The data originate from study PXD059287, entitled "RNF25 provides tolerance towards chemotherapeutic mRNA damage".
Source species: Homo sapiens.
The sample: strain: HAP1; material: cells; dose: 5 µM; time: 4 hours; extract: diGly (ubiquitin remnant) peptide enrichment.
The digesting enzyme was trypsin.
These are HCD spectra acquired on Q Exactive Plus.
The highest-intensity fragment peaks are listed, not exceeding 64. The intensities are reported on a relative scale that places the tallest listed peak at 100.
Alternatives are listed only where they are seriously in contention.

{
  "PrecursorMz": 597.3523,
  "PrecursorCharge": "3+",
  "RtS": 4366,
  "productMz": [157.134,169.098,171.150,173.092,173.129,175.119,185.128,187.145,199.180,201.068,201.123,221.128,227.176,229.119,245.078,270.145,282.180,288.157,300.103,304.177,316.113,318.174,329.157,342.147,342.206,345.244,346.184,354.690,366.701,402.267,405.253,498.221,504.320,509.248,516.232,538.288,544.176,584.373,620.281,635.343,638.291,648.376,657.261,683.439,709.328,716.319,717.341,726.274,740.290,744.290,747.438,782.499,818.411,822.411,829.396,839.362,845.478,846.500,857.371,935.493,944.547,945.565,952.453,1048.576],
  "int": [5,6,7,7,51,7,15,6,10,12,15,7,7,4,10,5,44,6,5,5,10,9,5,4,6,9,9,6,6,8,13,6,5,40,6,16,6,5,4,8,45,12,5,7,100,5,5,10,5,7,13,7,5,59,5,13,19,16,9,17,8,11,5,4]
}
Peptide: TPLEPPPIVVVVM[Oxidation]GPPK[Label:2H(4)] 85%; or other 15%
Elemental formula: C84H136[2H]4N18O22S; Calculated monoisotopic mass: 1789.0361 Da; Precursor mass error: -0.6 ppm; Cleavages seen: 8 of 16; Protein: Ribosome biogenesis protein BMS1 homolog (BMS1, Q14692); Position in protein: 76-92; Observed mass: 1789.035 Da; Order not fixed by the main ion series: T1-P5, P7-I8, V12-M13, P15-K17
Peak assignments: 345.24 [y3] | 402.27 [y4] | 538.29 [b5] | 584.37 [y6-CH4SO] | 635.34 [b6] | 648.38 [y6] | 683.44 [y7-CH4SO] | 747.44 [y7] | 845.48 [b8] | 846.50 [y8] | 944.55 [b9]